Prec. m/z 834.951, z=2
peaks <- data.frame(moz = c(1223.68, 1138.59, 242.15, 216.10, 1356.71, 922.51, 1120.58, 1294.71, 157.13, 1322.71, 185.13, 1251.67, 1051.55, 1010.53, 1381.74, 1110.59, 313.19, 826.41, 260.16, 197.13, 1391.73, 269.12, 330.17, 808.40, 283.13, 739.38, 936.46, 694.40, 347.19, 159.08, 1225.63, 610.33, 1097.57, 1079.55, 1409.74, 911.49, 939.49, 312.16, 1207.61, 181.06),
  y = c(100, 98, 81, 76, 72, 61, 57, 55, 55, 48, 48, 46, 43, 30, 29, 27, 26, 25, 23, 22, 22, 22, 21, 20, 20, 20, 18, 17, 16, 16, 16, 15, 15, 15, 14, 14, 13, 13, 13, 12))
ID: AIQPQRIDESIASQL
Conf.: 0.99
Modified residues: none
Elemental formula: C71H121N21O25
Calculated mass: 1667.8842 Da
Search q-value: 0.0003
Species: Caenorhabditis elegans
Stretches of unproven order: A1-I2, P4-R6, I7-D8, Q14-L15
Peak assignments: 157.13 [a2], 159.08 [internal AS], 185.13 [b2], 216.10 [internal SQ], 242.15 [y2-H2O], 260.16 [y2], 313.19 [b3], 330.17 [y3-NH3], 347.19 [y3], 610.33 [internal PQRID], 694.40 [b6], 739.38 [internal PQRIDE], 922.51 [b8], 1051.55 [b9], 1110.59 [a10], 1120.58 [b10-H2O], 1138.59 [b10], 1223.68 [a11], 1251.67 [b11], 1294.71 [a12], 1322.71 [b12], 1356.71 [y12], 1381.74 [a13], 1391.73 [b13-H2O], 1409.74 [b13]

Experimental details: The specimen is from Caenorhabditis elegans. The sample: strain: syp-4::ha(ie29); gfp::cosa-1(meIs8); genotype: HA-tagged SYP-4, GFP-tagged COSA-1; material: meiotic nuclei from germline; time: young adult (48 hours after L1); medium: peptone-enriched nematode growth medium with E. coli OP50; treatment: bait: anti-HA antibody (SYP-4::HA); extract: anti-HA immunoprecipitation, in-gel digestion. Protease used: chymotrypsin.